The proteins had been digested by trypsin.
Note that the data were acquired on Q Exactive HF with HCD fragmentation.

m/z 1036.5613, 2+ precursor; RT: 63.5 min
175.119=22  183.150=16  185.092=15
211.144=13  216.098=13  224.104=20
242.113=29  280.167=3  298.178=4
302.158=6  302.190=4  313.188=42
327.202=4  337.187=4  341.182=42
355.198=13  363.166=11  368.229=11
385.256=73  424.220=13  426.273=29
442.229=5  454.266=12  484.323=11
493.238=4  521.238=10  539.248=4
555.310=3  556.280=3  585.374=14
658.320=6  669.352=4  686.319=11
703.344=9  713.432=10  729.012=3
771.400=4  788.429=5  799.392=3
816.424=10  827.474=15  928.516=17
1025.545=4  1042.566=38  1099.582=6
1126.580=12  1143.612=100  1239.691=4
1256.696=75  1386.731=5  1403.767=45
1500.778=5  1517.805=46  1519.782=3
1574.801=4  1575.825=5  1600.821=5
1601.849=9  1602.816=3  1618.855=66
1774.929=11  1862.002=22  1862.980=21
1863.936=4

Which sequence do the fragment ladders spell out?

The neutral mass calculated from the precursor m/z 1036.5613 and charge 2+ is 2071.108 Da.

y series read C-terminus first; origin at water plus a proton (19.018):
y1 175.119: +156.101 = R
y3 385.256: +210.137 = a gap that fits L/I + P (order open)
y4 484.323: +99.067 = V
y5 585.374: +101.051 = T
y6 713.432: +128.058 = Q
y7 827.474: +114.042 = N
y8 928.516: +101.042 = T
y9 1042.566: +114.050 = N
y10 1143.612: +101.046 = T
y11 1256.696: +113.084 = L/I
y12 1403.767: +147.071 = F
y13 1517.805: +114.038 = N
y14 1618.855: +101.050 = T
y16 1774.929: +156.074 = a gap that fits G + V (order open)
Intact peptide (MH+) less the final y ion: 297.19 = a stretch of undetermined residues

Beginning at a proton (1.007), read the b ions from the N-terminus:
b2 211.144: +210.137 = a gap that fits L/I + P (order open)
b3 298.178: +87.034 = S
b4 355.198: +57.020 = G
b5 454.266: +99.068 = V
b6 555.310: +101.044 = T
b7 669.352: +114.042 = N
b8 816.424: +147.072 = F

What the steps support is <210.137>SGVTNFLTNTNQTV<210.137>R; they leave the rest open. L = Leu or Ile.

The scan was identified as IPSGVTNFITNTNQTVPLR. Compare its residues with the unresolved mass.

- IP: calculated 210.137, observed 210.137
- PL: calculated 210.137, observed 210.137
Peptide mass: 2071.106 Da (calculated).

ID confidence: 99%
Peak annotations: 175.119 y1+, 183.150 a2+, 185.092 internal-PS, 211.144 b2+, 216.098 internal-TN, 224.104 internal-PSG-H2O, 242.113 internal-PSG, 280.167 b3-H2O+, 298.178 b3+, 327.202 a4+, 337.187 b4-H2O+, 341.182 internal-PSGV, 355.198 b4+, 363.166 internal-TNF, 368.229 y3-NH3+, 385.256 y3+, 426.273 a5+, 442.229 internal-PSGVT, 454.266 b5+, 484.323 y4+, 555.310 b6+, 585.374 y5+, 669.352 b7+, 713.432 y6+, 788.429 a8+, 799.392 b8-NH3+, 816.424 b8+, 827.474 y7+, 928.516 y8+, 1025.545 y9-NH3+, 1042.566 y9+, 1126.580 b11-H2O+, 1143.612 y10+, 1256.696 y11+, 1386.731 y12-NH3+, 1403.767 y12+, 1500.778 y13-NH3+, 1517.805 y13+, 1618.855 y14+, 1774.929 y16+